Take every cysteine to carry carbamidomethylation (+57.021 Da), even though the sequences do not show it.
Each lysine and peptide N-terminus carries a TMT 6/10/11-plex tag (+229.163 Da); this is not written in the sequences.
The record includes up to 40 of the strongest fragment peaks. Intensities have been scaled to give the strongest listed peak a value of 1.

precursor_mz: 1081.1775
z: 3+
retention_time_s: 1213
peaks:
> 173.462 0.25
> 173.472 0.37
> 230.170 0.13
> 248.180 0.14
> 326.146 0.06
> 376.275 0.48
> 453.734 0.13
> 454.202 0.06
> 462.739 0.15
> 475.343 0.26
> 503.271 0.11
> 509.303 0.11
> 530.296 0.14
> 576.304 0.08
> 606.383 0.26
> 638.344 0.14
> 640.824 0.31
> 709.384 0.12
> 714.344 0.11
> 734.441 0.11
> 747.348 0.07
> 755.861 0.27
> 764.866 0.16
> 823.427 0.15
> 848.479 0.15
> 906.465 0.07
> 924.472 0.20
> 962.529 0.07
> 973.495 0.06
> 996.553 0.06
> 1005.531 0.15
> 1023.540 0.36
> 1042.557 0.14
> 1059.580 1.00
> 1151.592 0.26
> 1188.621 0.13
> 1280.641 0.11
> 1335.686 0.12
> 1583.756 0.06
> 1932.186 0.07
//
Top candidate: AAHEANTVQEM[Oxidation]TMSCFEPNNQMVK
Assignment confidence: 0.98
Mods: oxidation on M11
Chemical formula: C129[13C]8H219N35[15N]2O45S4
Mass error: +0.9 ppm
Backbone bonds with an ion: 19 of 23
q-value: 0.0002
Protein: Tubulin alpha chain (CTHT_0015250, G0S1Y1)
Location: 281-304
Order not shown by the fragments: A1-H3, M13-C15
Identified fragments:
1059.580: y7
376.275: y1
1023.540: b8
640.824: b10(2+)
755.861: b12-18(2+)
606.383: y3
1151.592: b9
475.343: y2
924.472: b7
764.866: b12(2+)
462.739: b7(2+)
1005.531: b8-18
823.427: b6
848.479: y5
530.296: y7(2+)
1042.557: y7-17
638.344: b4
230.170: intact tag
453.734: b7-18(2+)
1188.621: y8
1335.686: y9
709.384: b5
509.303: b3
714.344: b11(2+)
734.441: y4
503.271: b8-18(2+)
1280.641: b10
576.304: b9(2+)
906.465: b7-18
962.529: y6
326.146: int(PNN)
454.202: int(PNNQ)

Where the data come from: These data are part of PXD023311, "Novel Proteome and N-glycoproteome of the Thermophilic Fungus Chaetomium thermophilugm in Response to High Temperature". Species of origin: Thermochaetoides thermophila. Experimental condition: strain: CGMCC 3.17990; material: mycelium; medium: CCM medium; time: 3 days growth; temperature: 30, 50 and 55 °C mixed in one TMT set; fraction: 15. The proteins underwent trypsin digestion. Setup: Q Exactive Plus, HCD.